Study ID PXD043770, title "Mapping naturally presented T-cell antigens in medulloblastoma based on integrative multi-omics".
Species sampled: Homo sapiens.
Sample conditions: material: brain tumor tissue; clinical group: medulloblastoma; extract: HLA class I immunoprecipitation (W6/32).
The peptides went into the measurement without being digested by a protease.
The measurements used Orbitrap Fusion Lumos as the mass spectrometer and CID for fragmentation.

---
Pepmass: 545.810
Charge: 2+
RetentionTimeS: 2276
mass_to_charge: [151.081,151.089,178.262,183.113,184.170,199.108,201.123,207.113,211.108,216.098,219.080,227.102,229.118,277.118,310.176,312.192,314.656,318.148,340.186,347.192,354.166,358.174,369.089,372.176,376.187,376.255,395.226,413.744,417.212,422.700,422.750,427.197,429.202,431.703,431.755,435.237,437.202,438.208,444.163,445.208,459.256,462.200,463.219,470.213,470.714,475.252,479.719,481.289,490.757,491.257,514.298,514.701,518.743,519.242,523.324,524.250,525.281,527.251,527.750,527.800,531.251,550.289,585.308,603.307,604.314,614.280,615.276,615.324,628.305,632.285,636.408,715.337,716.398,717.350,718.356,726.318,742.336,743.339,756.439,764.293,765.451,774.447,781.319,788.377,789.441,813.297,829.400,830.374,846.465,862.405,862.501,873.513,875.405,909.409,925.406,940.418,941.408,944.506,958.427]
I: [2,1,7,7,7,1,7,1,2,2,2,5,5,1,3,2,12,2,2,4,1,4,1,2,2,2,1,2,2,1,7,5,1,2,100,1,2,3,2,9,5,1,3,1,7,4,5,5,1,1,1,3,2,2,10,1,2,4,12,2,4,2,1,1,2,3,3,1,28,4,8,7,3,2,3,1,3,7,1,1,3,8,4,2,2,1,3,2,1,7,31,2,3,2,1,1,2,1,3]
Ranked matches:
* EVPEIFTKK [high]
Matched intensity: 43%
Cleavages seen: 7 of 8
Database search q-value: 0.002
Protein match: Zinc finger CCHC domain-containing protein 8 (ZCCHC8, Q6NZY4)
Organism: Homo sapiens
Order not fixed by the main ion series: T7-K8
Fragment matches:
internal PE-CO: 199.108
a2: 201.123
b2-H2O: 211.108
internal PE: 227.102
b2: 229.118
internal PEI: 340.186
y3: 376.255
y7-H2O^2+: 422.750
y7^2+: 431.755
b4-H2O: 437.202
y8^2+: 481.289
y4: 523.324
b5-H2O: 550.289
y5: 636.408
internal PEIFTK: 716.398
y6: 765.451
y7: 862.501
b8: 944.506
Likely also present: EVFSPPGSDR/2 at m/z 545.76, with b3 376.187, b4 463.219, y5 531.251, y6 628.305, y7 715.337, y8 862.405